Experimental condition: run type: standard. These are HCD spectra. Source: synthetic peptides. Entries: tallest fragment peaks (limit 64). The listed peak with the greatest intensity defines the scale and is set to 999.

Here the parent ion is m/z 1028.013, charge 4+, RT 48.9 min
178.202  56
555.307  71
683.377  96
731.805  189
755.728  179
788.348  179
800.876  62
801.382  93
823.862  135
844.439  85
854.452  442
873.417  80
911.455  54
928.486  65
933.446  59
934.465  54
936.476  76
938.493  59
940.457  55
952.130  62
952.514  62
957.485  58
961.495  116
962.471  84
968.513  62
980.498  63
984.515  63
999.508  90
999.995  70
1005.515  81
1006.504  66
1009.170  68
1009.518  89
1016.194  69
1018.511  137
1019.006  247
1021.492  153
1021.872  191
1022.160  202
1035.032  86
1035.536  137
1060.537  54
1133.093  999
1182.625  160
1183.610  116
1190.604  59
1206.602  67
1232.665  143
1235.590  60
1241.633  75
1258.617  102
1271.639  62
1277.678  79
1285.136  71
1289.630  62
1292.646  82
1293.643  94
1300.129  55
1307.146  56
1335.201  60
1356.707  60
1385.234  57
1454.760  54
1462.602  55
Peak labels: 555.307 is b5, 683.377 is b6, 755.728 is y20³⁺, 854.452 is y15²⁺, 961.495 is y17²⁺, 1035.032 is y18²⁺, 1035.536 is y18²⁺ iso1, 1133.093 is y20²⁺, 1182.625 is y21²⁺, 1462.602 is b12
Top candidate: LNLDVQC(+57.02)DSC(+57.02)QELAVVPVFVDPGEESHRPFVVVQAR
Estimated confidence: 60%
Could also be: nothing close